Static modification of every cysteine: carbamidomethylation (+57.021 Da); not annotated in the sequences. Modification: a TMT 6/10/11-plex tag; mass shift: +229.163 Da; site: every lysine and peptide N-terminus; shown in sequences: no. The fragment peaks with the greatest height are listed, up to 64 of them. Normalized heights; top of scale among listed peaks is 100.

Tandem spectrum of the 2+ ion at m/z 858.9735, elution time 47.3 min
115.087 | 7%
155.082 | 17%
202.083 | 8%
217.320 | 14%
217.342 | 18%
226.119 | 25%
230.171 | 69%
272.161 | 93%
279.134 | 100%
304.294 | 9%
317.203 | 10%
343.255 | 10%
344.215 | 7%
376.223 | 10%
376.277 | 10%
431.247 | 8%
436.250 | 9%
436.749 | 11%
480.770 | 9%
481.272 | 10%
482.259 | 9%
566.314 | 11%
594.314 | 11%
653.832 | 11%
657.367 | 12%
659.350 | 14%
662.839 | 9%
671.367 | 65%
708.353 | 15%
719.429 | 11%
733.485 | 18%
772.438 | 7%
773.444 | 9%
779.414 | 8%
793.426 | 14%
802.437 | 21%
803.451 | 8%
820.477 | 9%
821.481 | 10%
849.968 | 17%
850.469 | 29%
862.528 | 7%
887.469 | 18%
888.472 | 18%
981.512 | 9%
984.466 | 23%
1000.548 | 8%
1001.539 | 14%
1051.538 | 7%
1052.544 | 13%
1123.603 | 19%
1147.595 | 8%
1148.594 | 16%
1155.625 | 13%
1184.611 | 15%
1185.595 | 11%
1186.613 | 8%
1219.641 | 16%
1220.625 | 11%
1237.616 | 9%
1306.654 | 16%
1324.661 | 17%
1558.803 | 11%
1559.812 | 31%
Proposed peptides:
- SNYNFEKPFL [99%]
PTMs: only the fixed ones
Formula: C76[13C]8H123N15[15N]2O21
Mass error: +2.1 ppm
Share of listed intensity explained: 28%
Bonds covered: 8 of 9
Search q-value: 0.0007
Cleavage: one end was not made by the enzyme
Peaks accounted for: cleaved tag = 230.171 | b7++ = 671.367 | precursor-NH3++ = 850.469 | b6 = 984.466 | y4 = 733.485 | precursor-H2O++ = 849.968 | b4 = 708.353 | b9++ = 793.426 | b3 = 594.314 | a3 = 566.314 | b1 = 317.203 | y3 = 376.223 | b2 = 431.247 | y5 = 862.528

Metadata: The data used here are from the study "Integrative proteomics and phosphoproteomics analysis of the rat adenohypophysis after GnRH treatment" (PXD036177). The material is from Rattus norvegicus. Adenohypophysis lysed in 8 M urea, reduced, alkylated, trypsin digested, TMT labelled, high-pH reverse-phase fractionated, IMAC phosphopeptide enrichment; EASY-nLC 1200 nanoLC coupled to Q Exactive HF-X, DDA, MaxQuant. Sample conditions: material: adenohypophysis; multiplexed conditions: negative control and GnRH (gonadorelin) treated. Enzyme: trypsin. The technique used to fragment the peptides was HCD.